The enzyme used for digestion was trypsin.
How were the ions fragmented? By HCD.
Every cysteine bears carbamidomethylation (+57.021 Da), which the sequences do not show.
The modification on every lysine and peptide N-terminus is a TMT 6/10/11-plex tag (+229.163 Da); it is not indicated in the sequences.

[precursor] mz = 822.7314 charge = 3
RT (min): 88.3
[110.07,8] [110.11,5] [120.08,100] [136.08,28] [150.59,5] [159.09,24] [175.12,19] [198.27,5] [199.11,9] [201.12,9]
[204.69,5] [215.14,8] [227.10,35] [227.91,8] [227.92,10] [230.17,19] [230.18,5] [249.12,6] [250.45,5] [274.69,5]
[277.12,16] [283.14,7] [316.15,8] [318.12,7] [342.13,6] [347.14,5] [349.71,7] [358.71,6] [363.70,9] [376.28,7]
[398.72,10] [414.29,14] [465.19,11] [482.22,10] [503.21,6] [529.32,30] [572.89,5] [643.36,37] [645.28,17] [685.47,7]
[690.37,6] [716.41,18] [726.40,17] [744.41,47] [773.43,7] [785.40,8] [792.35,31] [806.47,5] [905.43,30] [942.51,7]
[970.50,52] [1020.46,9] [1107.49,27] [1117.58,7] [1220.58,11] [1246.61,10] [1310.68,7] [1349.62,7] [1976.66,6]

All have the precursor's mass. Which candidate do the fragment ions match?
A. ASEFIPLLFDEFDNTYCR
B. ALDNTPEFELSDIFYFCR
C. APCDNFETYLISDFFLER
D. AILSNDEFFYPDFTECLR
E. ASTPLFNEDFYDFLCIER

Candidate B. Matched ions (b and y): 1 for A, 16 for B, 1 for C, 2 for D and 1 for E.

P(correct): 0.99
Peak labels: 120.08 imm. F, 136.08 imm. Y, 175.12 y1, 199.11 int. TP, 201.12 int. LS, 227.10 int. PE, 230.17 intact tag, 249.12 int. EF-CO, 277.12 int. EF, 316.15 int. LSD, 318.12 y2-NH3, 414.29 b2, 465.19 y3-NH3, 482.22 y3, 503.21 int. PEFE, 529.32 b3, 643.36 b4, 645.28 y4, 716.41 a5, 726.40 b5-H2O, 744.41 b5, 792.35 y5, 905.43 y6, 942.51 a7, 970.50 b7, 1020.46 y7, 1107.49 y8, 1117.58 b8, 1220.58 y9, 1246.61 b9, 1349.62 y10